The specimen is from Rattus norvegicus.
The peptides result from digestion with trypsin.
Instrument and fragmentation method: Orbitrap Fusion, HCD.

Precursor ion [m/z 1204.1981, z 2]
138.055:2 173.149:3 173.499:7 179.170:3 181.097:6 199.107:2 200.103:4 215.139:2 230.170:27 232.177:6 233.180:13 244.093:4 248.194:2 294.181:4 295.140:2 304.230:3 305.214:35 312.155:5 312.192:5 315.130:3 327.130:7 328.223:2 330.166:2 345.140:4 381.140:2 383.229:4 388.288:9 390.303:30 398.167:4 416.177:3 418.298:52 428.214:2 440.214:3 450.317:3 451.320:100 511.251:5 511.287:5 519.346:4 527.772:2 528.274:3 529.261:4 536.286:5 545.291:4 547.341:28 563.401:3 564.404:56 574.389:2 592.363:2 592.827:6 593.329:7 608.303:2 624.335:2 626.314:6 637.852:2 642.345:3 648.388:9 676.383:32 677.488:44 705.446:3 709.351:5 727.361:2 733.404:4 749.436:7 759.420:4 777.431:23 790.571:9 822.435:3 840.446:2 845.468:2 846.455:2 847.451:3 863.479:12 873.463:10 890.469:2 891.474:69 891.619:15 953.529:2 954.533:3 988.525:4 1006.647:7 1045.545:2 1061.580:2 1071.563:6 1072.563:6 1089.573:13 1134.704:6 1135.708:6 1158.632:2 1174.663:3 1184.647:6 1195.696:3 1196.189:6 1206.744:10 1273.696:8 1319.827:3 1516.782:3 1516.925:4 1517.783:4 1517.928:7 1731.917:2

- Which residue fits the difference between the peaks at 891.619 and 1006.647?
  The difference is 115.028, which corresponds to aspartate (D), residue mass 115.027.

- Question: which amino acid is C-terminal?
  Lysine, i.e. K.

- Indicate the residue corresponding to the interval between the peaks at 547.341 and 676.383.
  That is a gap of 129.042, so it matches glutamate (E) (residue mass 129.043).

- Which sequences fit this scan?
  (tmtpro)-IEETNPTLAQDTIIIK(tmtpro) (confident)

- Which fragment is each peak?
  - 181.10: int(PT-18)
- 199.11: int(PT)
- 200.10: int(AQ)
- 215.14: int(TL)
- 244.09: int(QD)
- 294.18: int(PTL-18)
- 305.21: intact tag
- 312.16: int(DTI-18)
- 312.19: int(PTL)
- 315.13: int(AQD)
- 327.13: int(ETN-18)
- 328.22: int(TII)
- 330.17: int(DTI)
- 345.14: int(ETN)
- 383.23: int(PTLA)
- 390.30: a1
- 416.18: int(AQDT)
- 418.30: b1
- 428.21: int(LAQD)
- 451.32: y1
- 511.29: int(PTLAQ)
- 519.35: a2
- 547.34: b2
- 564.40: y2
- 626.31: int(PTLAQD)
- 648.39: a3
- 676.38: b3
- 677.49: y3
- 749.44: a4
- 759.42: b4-18
- 777.43: b4
- 790.57: y4
- 863.48: a5
- 873.46: b5-18
- 891.47: b5
- 891.62: y5
- 988.53: b6
- 1006.65: y6
- 1061.58: a7
- 1071.56: b7-18
- 1072.56: b7-18 13C
- 1089.57: b7
- 1134.70: y7
- 1135.71: y7 13C
- 1184.65: b8-18
- 1195.70: p-17(2+)
- 1196.19: p-17(2+) 13C
- 1273.70: b9
- 1516.78: b11
- 1516.93: y11
- 1517.78: b11 13C
- 1517.93: y11 13C